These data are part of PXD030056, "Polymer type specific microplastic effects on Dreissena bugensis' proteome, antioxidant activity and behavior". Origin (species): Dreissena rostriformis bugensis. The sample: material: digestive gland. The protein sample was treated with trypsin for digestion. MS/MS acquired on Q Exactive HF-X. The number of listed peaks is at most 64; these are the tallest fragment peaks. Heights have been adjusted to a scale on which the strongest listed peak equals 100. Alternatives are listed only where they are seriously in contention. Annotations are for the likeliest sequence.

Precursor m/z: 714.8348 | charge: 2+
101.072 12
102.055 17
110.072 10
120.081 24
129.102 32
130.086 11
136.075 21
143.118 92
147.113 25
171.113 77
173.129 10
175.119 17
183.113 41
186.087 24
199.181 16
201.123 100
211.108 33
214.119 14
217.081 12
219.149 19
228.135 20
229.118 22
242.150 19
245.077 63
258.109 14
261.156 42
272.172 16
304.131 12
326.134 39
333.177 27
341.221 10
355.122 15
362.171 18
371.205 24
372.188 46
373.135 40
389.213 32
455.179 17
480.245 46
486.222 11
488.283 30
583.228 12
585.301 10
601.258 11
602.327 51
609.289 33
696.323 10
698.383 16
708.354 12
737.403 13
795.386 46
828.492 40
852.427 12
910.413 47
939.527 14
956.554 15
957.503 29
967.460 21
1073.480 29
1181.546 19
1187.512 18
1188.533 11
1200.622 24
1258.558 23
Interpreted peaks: 102.06: immonium E, 120.08: immonium F, 129.10: y1-H2O, 130.09: y1-NH3, 136.08: immonium Y, 143.12: a2, 147.11: y1, 171.11: b2, 242.15: b3, 333.18: y3, 480.25: y4, 609.29: y5, 708.35: y6, 795.39: y7, 910.41: y8, 1073.48: y9, 1187.51: y10, 1258.56: y11
Peptide matches:
- AVANYDSVEFGEK 99%
Mods: none
Elemental formula: C63H93N15O23
Monoisotopic mass: 1427.6569 Da
Precursor mass error: -1.3 ppm
Share of listed intensity explained: 36%
From protein: Peroxisomal multifunctional enzyme type 2 (DPMN_113046, A0A9D4KHP8)
Observed mass: 1427.655 Da
Order taken from the database: A1-V2, G11-E12
Apparently also in the isolation window: EVDEQLLNVQNK/2 at m/z 714.87, with 229.12: b2, 261.16: y2, 389.21: y3, 488.28: y4, 602.33: y5, 828.49: y7, 956.55: y8, 1200.62: y10